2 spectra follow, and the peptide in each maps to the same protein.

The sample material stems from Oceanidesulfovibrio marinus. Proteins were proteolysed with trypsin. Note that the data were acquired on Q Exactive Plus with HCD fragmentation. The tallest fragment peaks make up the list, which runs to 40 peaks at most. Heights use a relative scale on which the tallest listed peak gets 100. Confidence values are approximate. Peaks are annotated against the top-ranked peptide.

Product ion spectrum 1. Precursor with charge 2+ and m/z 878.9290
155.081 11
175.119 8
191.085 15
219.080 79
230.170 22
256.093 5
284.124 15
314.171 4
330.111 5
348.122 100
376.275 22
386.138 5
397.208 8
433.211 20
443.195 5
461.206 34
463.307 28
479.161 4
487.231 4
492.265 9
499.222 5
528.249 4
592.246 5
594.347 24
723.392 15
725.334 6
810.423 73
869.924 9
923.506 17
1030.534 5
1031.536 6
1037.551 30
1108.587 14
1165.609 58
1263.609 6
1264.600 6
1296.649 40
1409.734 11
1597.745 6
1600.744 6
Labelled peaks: y1 +K(tmt) = 376.275, y2 +S = 463.307, y3 +M = 594.347, y4 +E = 723.392, y5 +S = 810.423, y6 +I = 923.506, y7 +N = 1037.551, y8 +A = 1108.587, y9 +G = 1165.609, y10 +M = 1296.649, y11 +I = 1409.734, b2 +M(ox)A = 219.080, b3 +E = 348.122, b4 +I = 461.206, b5 +M = 592.246, b2-CH4SO = 155.081, b3-CH4SO = 284.124, b3-H2O = 330.111, b4-CH4SO = 397.208, b4-H2O = 443.195, b5-CH4SO = 528.249, a2 = 191.085, a4 = 433.211, precursor-H2O++ = 869.924, int(AEI) = 314.171, cleaved tag = 230.170
Ranked matches: {"M(ox)AEIMGANISEMSK(tmt)": "99%"}

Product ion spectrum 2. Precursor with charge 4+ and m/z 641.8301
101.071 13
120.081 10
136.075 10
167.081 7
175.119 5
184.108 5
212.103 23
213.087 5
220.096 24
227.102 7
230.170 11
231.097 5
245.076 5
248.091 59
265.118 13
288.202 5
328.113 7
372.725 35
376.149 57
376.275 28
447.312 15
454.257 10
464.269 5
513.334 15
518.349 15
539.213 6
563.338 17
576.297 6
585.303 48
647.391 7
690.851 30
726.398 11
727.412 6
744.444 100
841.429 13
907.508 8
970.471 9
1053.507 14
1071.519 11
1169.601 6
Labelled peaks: y1 +K(tmt) = 376.275, y2 +H = 513.334, y8 = 1169.601, y8++ = 585.303, y10++ +PN = 690.851, b2 +(tmt)-YA = 464.269, b3 +V = 563.338, b4 +Y = 726.398, b5 +D = 841.429, b6 +E = 970.471, b7 +T = 1071.519, y8-H2O++ = 576.297, b7-H2O = 1053.507, imm. Y = 136.075, cleaved tag = 230.170
Ranked matches: {"(tmt)-YAVYDETIPNPTDEN(deam)VHK(tmt)": "85%"}

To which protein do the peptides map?
Iron-containing alcohol dehydrogenase (DQK91_21595, A0A6P1Z9T4).

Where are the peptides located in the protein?
YAVYDETIPNPTDENVHK (66-83), MAEIMGANISEMSK (307-320).

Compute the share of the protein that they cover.
The coverage comes to 32 of 393 residues, or 8%.